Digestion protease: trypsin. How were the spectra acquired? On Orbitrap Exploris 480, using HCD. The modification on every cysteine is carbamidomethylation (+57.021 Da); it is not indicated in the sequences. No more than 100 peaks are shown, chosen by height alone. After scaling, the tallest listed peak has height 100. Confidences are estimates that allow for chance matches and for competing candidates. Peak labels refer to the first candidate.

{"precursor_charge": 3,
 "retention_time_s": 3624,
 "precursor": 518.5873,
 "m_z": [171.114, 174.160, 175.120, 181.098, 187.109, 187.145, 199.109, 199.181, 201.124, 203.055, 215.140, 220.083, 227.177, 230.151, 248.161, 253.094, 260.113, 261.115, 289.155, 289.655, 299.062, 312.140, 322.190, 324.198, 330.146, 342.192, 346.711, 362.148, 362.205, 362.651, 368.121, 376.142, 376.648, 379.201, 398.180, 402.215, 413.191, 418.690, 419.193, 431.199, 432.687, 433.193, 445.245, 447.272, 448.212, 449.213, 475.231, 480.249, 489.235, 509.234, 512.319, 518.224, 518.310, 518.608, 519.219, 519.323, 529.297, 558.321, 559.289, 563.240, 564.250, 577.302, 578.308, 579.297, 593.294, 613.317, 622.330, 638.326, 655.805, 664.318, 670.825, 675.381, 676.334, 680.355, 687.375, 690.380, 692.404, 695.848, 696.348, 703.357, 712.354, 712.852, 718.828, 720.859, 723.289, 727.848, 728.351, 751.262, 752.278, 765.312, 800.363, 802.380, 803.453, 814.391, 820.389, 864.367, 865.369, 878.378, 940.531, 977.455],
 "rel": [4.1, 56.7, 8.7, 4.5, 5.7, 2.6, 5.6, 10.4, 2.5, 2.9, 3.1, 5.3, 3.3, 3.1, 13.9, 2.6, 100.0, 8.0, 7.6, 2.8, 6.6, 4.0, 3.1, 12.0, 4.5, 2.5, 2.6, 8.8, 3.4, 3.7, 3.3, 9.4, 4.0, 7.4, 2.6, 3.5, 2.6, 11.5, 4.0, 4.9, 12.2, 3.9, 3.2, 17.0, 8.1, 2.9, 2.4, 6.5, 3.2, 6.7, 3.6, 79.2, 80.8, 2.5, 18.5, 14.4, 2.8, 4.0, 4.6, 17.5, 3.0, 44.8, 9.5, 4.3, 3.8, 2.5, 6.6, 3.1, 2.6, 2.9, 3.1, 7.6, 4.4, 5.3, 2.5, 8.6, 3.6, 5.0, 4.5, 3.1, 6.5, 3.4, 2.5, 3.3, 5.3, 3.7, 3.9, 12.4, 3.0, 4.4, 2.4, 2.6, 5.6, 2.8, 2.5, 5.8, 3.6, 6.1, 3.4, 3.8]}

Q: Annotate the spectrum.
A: y3-18^2+ 181.098, a2 187.109, y2-18 230.151, y2 248.161, y5^2+ 289.155, y5^2+ iso1 289.655, int. PTM-18 312.140, int. PTM 330.146, int. DDH 368.121, b6^2+ 376.142, y3 379.201, int. PTMT 431.199, b7^2+ 432.687, b7^2+ iso1 433.193, y4 480.249, b8^2+ 489.235, y5-18 559.289, y5 577.302, y5 iso1 578.308, y6 690.380, y12-64^2+ 695.848, y12-64^2+ iso1 696.348, y12-18^2+ 718.828, y12^2+ 727.848, y12^2+ iso1 728.351, b7 864.367, b7 iso1 865.369, y8 940.531, b8 977.455

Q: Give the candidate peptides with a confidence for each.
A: VDDHM[Oxidation]HLIPTMTK, very strong

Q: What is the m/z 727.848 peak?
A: The m/z 727.848 peak is y12^2+, meaning the last 12 residues (DDHMHLIPTMTK), charge 2+.

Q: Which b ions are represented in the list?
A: b6, b7 and b8.